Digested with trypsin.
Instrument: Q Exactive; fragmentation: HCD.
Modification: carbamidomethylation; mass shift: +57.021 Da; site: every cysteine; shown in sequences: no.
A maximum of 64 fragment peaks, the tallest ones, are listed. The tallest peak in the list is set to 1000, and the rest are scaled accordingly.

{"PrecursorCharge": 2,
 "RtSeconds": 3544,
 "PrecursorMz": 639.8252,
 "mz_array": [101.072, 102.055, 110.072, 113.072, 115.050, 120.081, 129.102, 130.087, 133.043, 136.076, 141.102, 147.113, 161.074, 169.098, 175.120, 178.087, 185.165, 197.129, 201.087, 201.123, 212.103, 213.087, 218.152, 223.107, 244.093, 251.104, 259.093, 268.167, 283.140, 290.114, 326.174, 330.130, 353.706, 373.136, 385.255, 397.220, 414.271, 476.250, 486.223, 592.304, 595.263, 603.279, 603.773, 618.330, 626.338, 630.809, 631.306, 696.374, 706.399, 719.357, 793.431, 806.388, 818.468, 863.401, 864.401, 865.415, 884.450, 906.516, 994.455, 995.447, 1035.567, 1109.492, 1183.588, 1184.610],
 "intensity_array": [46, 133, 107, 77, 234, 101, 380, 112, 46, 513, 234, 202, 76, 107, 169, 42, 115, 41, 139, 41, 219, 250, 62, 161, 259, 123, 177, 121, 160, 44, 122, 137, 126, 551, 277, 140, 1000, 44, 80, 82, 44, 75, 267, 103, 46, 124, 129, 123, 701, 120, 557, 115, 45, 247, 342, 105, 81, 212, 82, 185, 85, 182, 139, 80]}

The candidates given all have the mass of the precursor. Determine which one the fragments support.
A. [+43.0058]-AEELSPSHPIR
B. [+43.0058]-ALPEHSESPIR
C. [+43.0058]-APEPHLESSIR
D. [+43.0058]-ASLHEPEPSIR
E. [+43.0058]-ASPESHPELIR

A
Totals of matched b and y ions: 12 for A, 3 for B, 3 for C, 2 for D and 2 for E.

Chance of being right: 0.85
Ions assigned:
m/z 175.120: y1
m/z 385.255: y3
m/z 706.399: y6
m/z 353.706: y6++
m/z 793.431: y7
m/z 397.220: y7++
m/z 906.516: y8
m/z 1035.567: y9
m/z 115.050: b1
m/z 244.093: b2
m/z 373.136: b3
m/z 486.223: b4
m/z 102.055: imm E
m/z 110.072: imm H